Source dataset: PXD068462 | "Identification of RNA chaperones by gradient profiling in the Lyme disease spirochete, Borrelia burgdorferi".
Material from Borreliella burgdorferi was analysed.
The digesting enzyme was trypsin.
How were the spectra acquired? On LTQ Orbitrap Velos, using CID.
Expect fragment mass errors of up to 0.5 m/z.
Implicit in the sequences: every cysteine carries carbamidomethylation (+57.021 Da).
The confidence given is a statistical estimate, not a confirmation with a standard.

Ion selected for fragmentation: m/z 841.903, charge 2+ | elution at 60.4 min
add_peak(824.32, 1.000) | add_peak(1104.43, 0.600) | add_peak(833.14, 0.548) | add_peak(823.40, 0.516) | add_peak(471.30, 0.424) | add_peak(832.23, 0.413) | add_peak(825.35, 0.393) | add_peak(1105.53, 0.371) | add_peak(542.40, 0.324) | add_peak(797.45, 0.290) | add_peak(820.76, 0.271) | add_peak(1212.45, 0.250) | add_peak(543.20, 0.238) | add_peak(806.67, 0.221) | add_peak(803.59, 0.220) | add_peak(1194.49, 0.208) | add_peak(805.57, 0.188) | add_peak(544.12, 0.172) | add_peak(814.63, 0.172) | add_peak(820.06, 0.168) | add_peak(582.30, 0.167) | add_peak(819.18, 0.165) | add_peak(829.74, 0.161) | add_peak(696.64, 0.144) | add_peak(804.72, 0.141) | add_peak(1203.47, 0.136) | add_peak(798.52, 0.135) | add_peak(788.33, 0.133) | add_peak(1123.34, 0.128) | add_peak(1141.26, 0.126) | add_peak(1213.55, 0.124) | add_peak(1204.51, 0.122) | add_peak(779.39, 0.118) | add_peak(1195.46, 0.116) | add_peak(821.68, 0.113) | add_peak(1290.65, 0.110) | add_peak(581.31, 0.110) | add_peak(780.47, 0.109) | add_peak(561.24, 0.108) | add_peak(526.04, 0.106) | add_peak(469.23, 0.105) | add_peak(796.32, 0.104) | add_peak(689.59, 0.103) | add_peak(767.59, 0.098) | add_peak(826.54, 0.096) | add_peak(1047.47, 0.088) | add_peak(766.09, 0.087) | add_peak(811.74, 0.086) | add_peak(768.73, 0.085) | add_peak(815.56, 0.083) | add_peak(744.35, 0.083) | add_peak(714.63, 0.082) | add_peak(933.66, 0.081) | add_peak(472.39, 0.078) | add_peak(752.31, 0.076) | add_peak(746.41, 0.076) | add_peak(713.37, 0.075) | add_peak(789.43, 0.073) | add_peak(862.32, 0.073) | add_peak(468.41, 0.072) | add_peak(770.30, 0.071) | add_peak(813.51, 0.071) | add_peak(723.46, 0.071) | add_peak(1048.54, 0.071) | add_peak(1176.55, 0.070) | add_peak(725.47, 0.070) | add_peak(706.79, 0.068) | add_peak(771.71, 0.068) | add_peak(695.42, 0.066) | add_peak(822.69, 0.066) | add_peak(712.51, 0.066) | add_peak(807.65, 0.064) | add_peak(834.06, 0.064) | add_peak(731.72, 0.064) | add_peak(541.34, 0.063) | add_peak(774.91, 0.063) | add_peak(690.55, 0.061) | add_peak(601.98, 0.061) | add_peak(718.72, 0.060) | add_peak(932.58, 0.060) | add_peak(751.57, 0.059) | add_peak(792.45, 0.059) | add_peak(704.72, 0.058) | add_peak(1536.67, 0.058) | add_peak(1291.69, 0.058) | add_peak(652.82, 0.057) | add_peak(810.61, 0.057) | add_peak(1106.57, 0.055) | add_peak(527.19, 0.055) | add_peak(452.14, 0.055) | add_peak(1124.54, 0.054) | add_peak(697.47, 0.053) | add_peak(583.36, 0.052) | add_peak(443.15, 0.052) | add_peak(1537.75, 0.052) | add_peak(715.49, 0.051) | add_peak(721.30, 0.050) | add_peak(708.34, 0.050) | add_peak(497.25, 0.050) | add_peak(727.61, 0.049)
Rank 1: GYATSVGDEGGFAPNLK - confident, 99%
PTMs: none; Molecular formula: C74H111N19O26; Calculated mass: 1681.7948 Da; Measured neutral mass: 1681.791 Da; Residues the ladder does not order: Y2-A3, P14-L16
Peak annotations: 1104.43 is y11 | 833.14 is precursor-H2O++ | 471.30 is y4 | 1105.53 is y11 M+1 | 542.40 is y5 | 1212.45 is b13 | 803.59 is y8 | 1194.49 is b13-H2O | 696.64 is y14++ | 804.72 is y8 M+1 | 1203.47 is y12 | 1123.34 is b12-H2O | 1213.55 is b13 M+1 | 1204.51 is y12 M+1 | 1195.46 is b13-H2O M+1 | 1290.65 is y13 | 561.24 is b6-H2O | 689.59 is y6 | 1047.47 is y10 | 472.39 is y4 M+1 | 746.41 is y7 | 862.32 is b9-H2O | 813.51 is y16++ | 1048.54 is y10 M+1 | 932.58 is y9 | 1536.67 is b16 | 452.14 is a5 | 1537.75 is b16 M+1